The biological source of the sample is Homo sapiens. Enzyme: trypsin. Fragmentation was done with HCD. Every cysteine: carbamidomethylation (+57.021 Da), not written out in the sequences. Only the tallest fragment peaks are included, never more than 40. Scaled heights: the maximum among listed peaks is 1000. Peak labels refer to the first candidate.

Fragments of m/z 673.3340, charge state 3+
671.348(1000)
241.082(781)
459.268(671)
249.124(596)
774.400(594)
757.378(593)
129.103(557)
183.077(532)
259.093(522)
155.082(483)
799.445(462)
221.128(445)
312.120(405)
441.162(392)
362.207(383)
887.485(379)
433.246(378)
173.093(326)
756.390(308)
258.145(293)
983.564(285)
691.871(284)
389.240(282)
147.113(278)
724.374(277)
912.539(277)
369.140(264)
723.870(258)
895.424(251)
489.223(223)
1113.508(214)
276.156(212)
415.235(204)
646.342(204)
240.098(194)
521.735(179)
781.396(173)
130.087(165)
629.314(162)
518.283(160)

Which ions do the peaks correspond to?
147.113 [y1+]; 276.156 [y2+]; 389.240 [y3+]; 518.283 [y4+]; 646.342 [y5+]; 774.400 [y6+]; 887.485 [y7+]; 723.870 [y12++]; 129.103 [y1-H2O+]; 130.087 [y1-NH3+]; 258.145 [y2-H2O+]; 629.314 [y5-NH3+]; 756.390 [y6-H2O+]; 757.378 [y6-NH3+]; 691.871 [y12-CH4SO++]; 183.077 [b2-H2O+]; 312.120 [b3-H2O+]; 441.162 [b4-H2O+]; 895.424 [b8-H2O+]; 521.735 [b9-H2O++]; 1113.508 [b10-H2O+]; 173.093 [a2+]; 241.082 [EE-H2O internal]; 259.093 [EE internal]; 489.223 [ARNM(ox) internal]; 724.374 [y12++ M+1]

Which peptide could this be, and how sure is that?
EAEELARNM(ox)AIQQELEK (high)

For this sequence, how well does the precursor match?
By calculation the m/z is 673.3335, which means an error of +0.8 ppm.

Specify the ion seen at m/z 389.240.
The m/z 389.240 peak is y3+, meaning the last 3 residues (LEK), charge 1+.

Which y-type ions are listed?
y1, y2, y3, y4, y5, y6, y7 and y12.